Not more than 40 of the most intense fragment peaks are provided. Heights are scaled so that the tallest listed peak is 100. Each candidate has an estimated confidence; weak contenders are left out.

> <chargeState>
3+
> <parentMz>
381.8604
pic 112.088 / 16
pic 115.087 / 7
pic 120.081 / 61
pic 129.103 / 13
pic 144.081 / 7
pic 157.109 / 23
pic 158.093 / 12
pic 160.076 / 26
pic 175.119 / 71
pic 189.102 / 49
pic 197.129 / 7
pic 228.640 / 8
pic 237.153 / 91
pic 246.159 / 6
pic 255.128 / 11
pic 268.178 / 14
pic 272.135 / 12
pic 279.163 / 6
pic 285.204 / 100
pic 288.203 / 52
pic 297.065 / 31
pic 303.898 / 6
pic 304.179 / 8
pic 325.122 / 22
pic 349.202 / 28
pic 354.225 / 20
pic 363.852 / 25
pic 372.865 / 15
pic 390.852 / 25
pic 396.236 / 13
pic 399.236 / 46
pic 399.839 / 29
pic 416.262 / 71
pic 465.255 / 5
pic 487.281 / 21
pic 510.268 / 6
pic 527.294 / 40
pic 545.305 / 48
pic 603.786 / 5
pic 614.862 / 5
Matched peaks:
- 112.09: imm. R-NH3
- 120.08: imm. F
- 157.11: y1-H2O
- 158.09: y1-NH3
- 175.12: y1
- 268.18: b2-NH3
- 285.20: b2
- 288.20: y2
- 349.20: precursor-H3PO4 3+
- 354.23: b3-H3PO4
- 399.24: y3-NH3
- 416.26: y3
- 527.29: y4-H2O
- 545.31: y4
Leading candidate: RKS[Phospho]FEQLR - 99%
PTMs: phosphorylation on S3 | Explained intensity: 57% | Cleavages seen: 5 of 7 | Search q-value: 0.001 | Neutral mass: 1142.559 Da

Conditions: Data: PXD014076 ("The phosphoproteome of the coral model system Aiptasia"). Species sampled: Exaiptasia diaphana. Sample conditions: material: whole anemones; extract: TiO2 phosphopeptide enrichment after high pH fractionation. The protease used was trypsin. Fragment m/z values are singly charged equivalents where a charge could be assigned, and as recorded otherwise.